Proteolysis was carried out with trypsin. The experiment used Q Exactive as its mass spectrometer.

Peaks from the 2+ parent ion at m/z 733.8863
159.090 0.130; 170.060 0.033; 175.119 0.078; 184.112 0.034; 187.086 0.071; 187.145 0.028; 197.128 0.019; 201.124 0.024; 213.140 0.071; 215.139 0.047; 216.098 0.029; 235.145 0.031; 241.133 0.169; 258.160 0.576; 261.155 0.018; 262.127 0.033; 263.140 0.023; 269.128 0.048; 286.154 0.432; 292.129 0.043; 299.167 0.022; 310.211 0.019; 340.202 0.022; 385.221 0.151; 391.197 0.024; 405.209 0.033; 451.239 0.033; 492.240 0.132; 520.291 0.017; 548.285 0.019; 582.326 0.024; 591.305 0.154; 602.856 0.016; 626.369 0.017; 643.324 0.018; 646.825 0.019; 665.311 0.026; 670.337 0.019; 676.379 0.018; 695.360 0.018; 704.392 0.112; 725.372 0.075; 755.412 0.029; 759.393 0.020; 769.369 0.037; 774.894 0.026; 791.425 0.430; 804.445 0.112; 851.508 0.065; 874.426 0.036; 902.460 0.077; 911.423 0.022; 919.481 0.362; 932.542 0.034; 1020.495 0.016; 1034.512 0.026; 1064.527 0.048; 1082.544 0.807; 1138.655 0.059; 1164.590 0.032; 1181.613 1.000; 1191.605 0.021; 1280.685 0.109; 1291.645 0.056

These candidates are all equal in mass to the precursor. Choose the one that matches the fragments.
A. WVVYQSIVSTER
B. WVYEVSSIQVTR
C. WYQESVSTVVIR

It's A: WVVYQSIVSTER. The number of matched b and y ions is 13 for A, 6 for B and 2 for C.

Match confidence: 99%
Assigned peaks: W immonium at 159.090, y(1) at 175.119, int SI at 201.124, int QS at 216.098, int VY-CO at 235.145, a(2) at 258.160, int VY at 263.140, b(2) at 286.154, int YQ at 292.129, b(3) at 385.221, int VYQ at 391.197, y(3) at 405.209, y(8)-H2O 2+ at 451.239, y(4) at 492.240, a(4) at 520.291, b(4) at 548.285, y(5) at 591.305, y(6) at 704.392, parent-NH3 2+ at 725.372, y(7) at 791.425, y(8)-NH3 at 902.460, y(8) at 919.481, y(9)-H2O at 1064.527, y(9) at 1082.544, y(10)-NH3 at 1164.590, y(10) at 1181.613, y(11) at 1280.685